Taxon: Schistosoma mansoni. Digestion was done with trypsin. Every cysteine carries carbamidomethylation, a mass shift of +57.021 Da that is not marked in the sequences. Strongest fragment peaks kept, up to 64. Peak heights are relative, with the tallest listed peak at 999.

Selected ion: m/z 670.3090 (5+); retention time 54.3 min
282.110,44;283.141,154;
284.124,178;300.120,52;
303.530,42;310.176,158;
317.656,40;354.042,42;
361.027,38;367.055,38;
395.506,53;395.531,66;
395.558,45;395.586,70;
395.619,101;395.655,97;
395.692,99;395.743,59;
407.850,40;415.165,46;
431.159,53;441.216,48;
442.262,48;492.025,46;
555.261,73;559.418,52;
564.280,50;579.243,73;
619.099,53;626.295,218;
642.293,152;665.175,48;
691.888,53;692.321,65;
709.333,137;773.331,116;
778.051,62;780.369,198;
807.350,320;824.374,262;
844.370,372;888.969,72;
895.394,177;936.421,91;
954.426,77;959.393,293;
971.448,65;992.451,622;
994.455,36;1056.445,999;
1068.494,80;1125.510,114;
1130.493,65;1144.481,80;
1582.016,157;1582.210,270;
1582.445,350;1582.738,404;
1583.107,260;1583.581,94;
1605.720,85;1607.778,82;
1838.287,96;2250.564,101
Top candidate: N(+0.98)GKYDLDFKNPHSAESTWLSPDAM(+15.99)ANMYK
Assignment confidence: 0.85
Modifications: deamidation on N1 and oxidation on M24
Formula: C147H215N37O49S2
Intensity explained: 52%
Bond coverage: 12 of 28
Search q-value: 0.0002
Neutral mass: 3346.509 Da
Residues whose order the peaks leave open: N1-D5, K9-S20, Y28-K29
Ions assigned:
y9: 1056.445
y9-CH4SO: 992.451
y7: 844.370
b7: 807.350
y8: 959.393
y5: 626.295
y7-CH4SO: 780.369
b3-NH3: 284.124
y8-CH4SO: 895.394
y2: 310.176
b3-H2O: 283.141
y6-CH4SO: 709.333
y6: 773.331
b8-H2O: 936.421
b8: 954.426
y4: 555.261
b5: 579.243
b6: 692.321
internal-PDAM(+15.99): 431.159
internal-SPD: 300.120
y3: 441.216
internal-SPD-H2O: 282.110